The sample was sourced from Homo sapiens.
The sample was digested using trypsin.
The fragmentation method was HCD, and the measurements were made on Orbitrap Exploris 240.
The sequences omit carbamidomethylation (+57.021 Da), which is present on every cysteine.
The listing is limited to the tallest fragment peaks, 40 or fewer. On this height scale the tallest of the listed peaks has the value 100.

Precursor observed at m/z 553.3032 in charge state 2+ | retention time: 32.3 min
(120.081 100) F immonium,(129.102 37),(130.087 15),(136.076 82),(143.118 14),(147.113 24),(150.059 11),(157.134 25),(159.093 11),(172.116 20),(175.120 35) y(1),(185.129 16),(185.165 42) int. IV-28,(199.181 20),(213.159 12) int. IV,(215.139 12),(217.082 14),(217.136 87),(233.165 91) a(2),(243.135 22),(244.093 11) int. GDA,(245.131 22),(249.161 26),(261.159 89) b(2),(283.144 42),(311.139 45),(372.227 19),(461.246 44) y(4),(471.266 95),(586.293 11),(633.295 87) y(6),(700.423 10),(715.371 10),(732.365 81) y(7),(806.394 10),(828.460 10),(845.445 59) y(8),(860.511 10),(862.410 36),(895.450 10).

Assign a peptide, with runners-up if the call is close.
FLIVGDAQSR (0.99)

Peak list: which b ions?
b2.

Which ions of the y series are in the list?
y1, y4, y6, y7 and y8.